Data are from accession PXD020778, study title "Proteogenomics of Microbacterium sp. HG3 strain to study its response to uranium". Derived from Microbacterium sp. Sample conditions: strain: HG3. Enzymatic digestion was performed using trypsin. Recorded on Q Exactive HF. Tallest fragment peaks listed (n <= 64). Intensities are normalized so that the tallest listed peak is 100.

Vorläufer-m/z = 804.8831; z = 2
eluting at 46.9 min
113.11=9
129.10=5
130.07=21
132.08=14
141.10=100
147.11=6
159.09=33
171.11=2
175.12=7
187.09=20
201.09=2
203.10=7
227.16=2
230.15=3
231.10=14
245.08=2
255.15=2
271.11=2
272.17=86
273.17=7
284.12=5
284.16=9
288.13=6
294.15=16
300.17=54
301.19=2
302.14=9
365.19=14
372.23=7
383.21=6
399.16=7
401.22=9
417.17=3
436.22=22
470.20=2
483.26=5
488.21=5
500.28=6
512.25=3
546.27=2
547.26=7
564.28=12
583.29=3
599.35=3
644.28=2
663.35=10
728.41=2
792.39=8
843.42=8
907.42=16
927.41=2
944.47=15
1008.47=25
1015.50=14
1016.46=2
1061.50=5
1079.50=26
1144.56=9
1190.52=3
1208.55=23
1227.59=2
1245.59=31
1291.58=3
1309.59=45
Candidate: IWTEATDEVQAAM(+15.99)K (0.99)
Elemental formula: C69H109N17O25S; Calculated mass: 1607.7501 Da; Measured neutral mass: 1607.752 Da; Residues whose order the peaks leave open: I1-W2
Ion assignments: 147.11 y1, 294.15 y2, 365.19 y3, 436.22 y4, 564.28 y5, 663.35 y6, 792.39 y7, 907.42 y8, 1008.47 y9, 1079.50 y10, 1208.55 y11, 1309.59 y12, 300.17 b2, 401.22 b3, 129.10 y1-H2O, 230.15 y2-CH4SO, 301.19 y3-CH4SO, 372.23 y4-CH4SO, 500.28 y5-CH4SO, 547.26 y5-NH3, 599.35 y6-CH4SO, 843.42 y8-CH4SO, 944.47 y9-CH4SO, 1015.50 y10-CH4SO, 1061.50 y10-H2O, 1245.59 y12-CH4SO, 1291.58 y12-H2O, 383.21 b3-H2O, 512.25 b4-H2O, 583.29 b5-H2O, 272.17 a2, 201.09 internal EA, 203.10 internal TE-CO, 231.10 internal TE, 245.08 internal DE, 284.12 internal TEA-H2O, 288.13 internal WT, 302.14 internal TEA, 488.21 internal WTEA, 159.09 immonium W